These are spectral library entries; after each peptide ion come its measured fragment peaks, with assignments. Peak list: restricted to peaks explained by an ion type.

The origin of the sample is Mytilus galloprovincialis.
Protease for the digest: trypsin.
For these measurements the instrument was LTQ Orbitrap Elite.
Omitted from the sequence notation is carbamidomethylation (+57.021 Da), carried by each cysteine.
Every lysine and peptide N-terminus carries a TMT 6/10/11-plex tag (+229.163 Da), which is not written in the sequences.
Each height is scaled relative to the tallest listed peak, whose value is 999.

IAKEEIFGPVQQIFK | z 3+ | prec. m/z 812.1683
101.072(74) (Q immonium)
120.081(127) (F immonium)
230.172(999) (tag ion)
315.261(130) (a1)
325.190(131) (internal PVQ)
343.257(173) (b1)
376.279(303) (y1)
414.293(76) (b2)
523.347(675) (y2)
636.432(378) (y3)
747.465(154) (y4-NH3)
764.490(223) (y4)
875.522(207) (y5-NH3)
892.550(203) (y5)
900.595(75) (b4)
1001.649(352) (a5)
1029.641(824) (b5)
1142.719(301) (b6)
1145.699(101) (y8)
1346.804(431) (b8)
Match confidence: 99%

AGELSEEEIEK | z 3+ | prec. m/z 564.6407
102.054(423) (E immonium)
189.086(48) (internal SE-CO)
199.071(58) (internal SE-H2O)
217.081(67) (internal SE)
230.170(387) (tag ion)
231.098(77) (internal EE-CO)
241.081(149) (internal EE-H2O)
259.092(119) (internal EE)
273.212(51) (a1)
301.207(78) (b1)
358.228(118) (b2)
376.275(531) (y1)
459.275(214) (a3)
487.271(925) (b3)
487.305(129) (y2-H2O)
505.318(999) (y2)
572.359(146) (a4)
600.355(460) (b4)
618.401(376) (y3)
659.391(123) (a5)
669.376(347) (b5-H2O)
687.386(403) (b5)
729.434(81) (y4-H2O)
747.443(112) (y4)
788.434(241) (a6)
798.418(79) (b6-H2O)
816.429(504) (b6)
917.474(117) (a7)
945.471(345) (b7)
1046.514(55) (a8)
1074.512(257) (b8)
Match confidence: 99%

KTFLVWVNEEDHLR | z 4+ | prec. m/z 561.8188
102.054(45) (E immonium)
159.092(921) (W immonium)
175.119(184) (y1)
230.170(53) (tag ion)
253.093(68) (internal DH)
288.203(104) (y2)
344.741(76) (b2++)
408.235(64) (y3-NH3)
425.262(379) (y3)
540.289(127) (y4)
669.332(135) (y5)
780.364(53) (y6-H2O)
798.373(87) (y6)
807.548(278) (a3)
835.546(755) (b3)
895.389(111) (y7-NH3)
912.417(250) (y7)
920.637(578) (a4)
948.628(999) (b4)
1011.487(58) (y8)
1019.696(244) (a5)
1047.700(641) (b5)
1205.780(74) (a6)
1233.773(89) (b6)
Match confidence: 99%

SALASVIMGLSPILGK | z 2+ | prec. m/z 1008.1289
230.172(999) (tag ion)
317.205(266) (b1)
360.248(263) (a2)
388.242(500) (b2)
433.301(440) (y2)
501.328(632) (b3)
546.384(301) (y3)
572.367(494) (b4)
641.386(235) (b5-H2O)
659.396(676) (b5)
740.452(326) (b6-H2O)
758.467(604) (b6)
871.546(375) (b7)
Match confidence: 99%

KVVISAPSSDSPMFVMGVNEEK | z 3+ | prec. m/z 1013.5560
120.081(116) (F immonium)
185.092(122) (internal PS)
201.105(289) (internal PM-CO)
229.101(323) (internal PM)
230.170(789) (tag ion)
288.138(129) (internal VMG)
376.168(249) (internal PMF)
376.275(387) (y1)
387.151(173) (internal PSSD)
393.285(163) (b3++)
505.318(405) (y2)
587.427(459) (b1)
616.349(117) (y3-H2O)
634.359(224) (y3)
658.502(109) (a2)
686.496(370) (b2)
748.404(546) (y4)
757.569(117) (a3)
765.448(158) (b11++)
785.563(601) (b3)
847.471(140) (y5)
898.647(540) (b4)
904.492(722) (y6)
985.682(999) (b5)
1028.723(178) (a6)
1035.533(770) (y7)
1056.717(799) (b6)
1134.598(157) (y8)
1442.866(782) (b10)
1511.876(397) (b11-H2O)
Match confidence: 99%

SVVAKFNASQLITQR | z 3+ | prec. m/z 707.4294
120.081(191) (F immonium)
175.120(287) (y1)
230.172(999) (tag ion)
289.210(102) (a1)
317.205(205) (b1)
388.278(133) (a2)
416.273(162) (b2)
472.325(70) (b5++)
515.342(204) (b3)
586.379(130) (b4)
845.487(92) (y7)
1030.568(125) (y9)
1490.880(197) (b10)
Match confidence: 99%